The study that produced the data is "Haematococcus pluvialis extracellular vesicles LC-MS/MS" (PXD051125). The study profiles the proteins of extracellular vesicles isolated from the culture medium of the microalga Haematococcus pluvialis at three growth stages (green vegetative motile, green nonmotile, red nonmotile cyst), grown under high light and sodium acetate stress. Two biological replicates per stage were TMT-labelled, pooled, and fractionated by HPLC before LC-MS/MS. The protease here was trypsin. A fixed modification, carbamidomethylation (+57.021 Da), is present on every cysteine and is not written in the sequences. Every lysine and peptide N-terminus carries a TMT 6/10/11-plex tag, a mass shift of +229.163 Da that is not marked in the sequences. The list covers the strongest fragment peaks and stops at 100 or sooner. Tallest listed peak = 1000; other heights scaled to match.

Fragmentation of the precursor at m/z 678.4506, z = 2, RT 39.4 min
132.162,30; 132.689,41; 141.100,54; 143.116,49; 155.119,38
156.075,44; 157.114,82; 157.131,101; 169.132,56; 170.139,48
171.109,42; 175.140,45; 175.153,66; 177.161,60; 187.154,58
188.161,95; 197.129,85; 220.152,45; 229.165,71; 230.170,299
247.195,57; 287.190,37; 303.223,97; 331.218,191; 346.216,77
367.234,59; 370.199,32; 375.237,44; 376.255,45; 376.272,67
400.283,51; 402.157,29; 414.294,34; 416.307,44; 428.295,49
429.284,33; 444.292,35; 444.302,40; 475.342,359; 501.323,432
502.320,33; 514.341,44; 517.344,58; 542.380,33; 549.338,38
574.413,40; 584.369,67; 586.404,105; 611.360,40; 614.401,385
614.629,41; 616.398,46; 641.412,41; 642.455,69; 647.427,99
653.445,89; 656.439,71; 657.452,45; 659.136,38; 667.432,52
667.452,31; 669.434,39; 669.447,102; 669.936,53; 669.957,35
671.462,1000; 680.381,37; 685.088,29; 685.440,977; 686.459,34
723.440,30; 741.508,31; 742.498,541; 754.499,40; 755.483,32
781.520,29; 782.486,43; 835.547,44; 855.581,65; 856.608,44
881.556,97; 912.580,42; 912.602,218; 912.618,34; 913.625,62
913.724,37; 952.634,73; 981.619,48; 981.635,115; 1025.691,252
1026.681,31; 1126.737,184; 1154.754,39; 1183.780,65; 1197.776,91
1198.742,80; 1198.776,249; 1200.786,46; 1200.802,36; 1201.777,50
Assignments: 376.272 is y1, 475.342 is y2, 574.413 is y3, 671.462 is y4, 742.498 is y5, 855.581 is y6, 428.295 is y6(2+), 912.602 is y7, 1025.691 is y8, 331.218 is b1, 444.302 is b2, 501.323 is b3, 614.401 is b4, 685.440 is b5, 782.486 is b6, 881.556 is b7, 667.432 is b5-H2O, 303.223 is a1, 416.307 is a2, 754.499 is a6, 669.447 is precursor-H2O(2+), 669.936 is precursor-NH3(2+), 169.132 is int. PV-CO, 197.129 is int. PV, 367.234 is int. APVV, 230.170 is intact tag
Matches:
1. TLGIAPVVK (99%)
Elemental formula: C58[13C]8H116N12[15N]2O15 | Mass error: -6.4 ppm | Share of listed intensity explained: 58% | Bonds covered: 8 of 8 | Observed mass: 1354.887 Da | Residues whose order the peaks leave open: none